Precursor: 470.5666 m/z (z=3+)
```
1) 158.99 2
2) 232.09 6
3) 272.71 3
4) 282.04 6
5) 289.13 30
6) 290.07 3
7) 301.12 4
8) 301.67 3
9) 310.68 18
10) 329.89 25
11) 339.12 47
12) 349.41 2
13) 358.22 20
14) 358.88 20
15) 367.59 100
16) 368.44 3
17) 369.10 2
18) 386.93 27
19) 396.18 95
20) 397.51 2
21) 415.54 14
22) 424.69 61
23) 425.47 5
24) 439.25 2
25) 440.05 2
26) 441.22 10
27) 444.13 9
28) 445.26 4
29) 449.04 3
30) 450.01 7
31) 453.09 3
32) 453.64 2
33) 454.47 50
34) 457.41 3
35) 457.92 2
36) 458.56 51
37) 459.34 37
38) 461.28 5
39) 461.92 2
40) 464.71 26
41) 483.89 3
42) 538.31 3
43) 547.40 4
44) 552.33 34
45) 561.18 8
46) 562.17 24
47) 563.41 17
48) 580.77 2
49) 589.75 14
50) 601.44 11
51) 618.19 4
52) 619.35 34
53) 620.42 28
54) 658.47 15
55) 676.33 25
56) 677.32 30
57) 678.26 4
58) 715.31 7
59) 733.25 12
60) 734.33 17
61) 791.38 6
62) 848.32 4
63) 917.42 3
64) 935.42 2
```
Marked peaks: 158.99 (imm. W); 232.09 (y2); 289.13 (y3); 329.89 (y7-H2O++); 339.12 (y7++); 358.22 (y8-H2O++); 358.88 (b7-H2O++ or y8-NH3++); 367.59 (b7++ or y8++); 464.71 (prec-H2O+++); 552.33 (b11-H2O++); 561.18 (b11++); 562.17 (y5); 589.75 (b12++); 619.35 (y6); 676.33 (y7); 677.32 (b6); 678.26 (b6 isotope); 733.25 (y8); 734.33 (b7); 791.38 (b8); 848.32 (b9); 917.42 (b10-H2O); 935.42 (b10)
Candidate: (+304.21)-SGGGGGGGGSWGGR (confident)
Modified residues: a TMTpro tag on the N-terminus | Elemental formula: C51[13C]7H89N19[15N]2O20 | Precursor mass error: +0.8 ppm | Matched intensity: 48% | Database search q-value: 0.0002 | Source protein: Heterogeneous nuclear ribonucleoprotein A0 (Hnrnpa0, Q9CX86) | Organism: Mus musculus | Neutral mass: 1408.678 Da | Stretches of unproven order: S1-G6, G13-R14

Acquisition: The analysed material came from Mus musculus. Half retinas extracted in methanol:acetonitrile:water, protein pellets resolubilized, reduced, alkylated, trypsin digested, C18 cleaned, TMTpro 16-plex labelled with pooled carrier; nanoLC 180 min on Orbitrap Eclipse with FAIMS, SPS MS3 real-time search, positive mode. Sample details: material: retina; mixed conditions: nine mouse strains at 4, 12 and 18 months, both sexes, plus pooled carrier channel. Proteolysis was carried out with trypsin. Measured on Orbitrap Eclipse (CID). The fragment scans are low resolution (about ±0.5 m/z).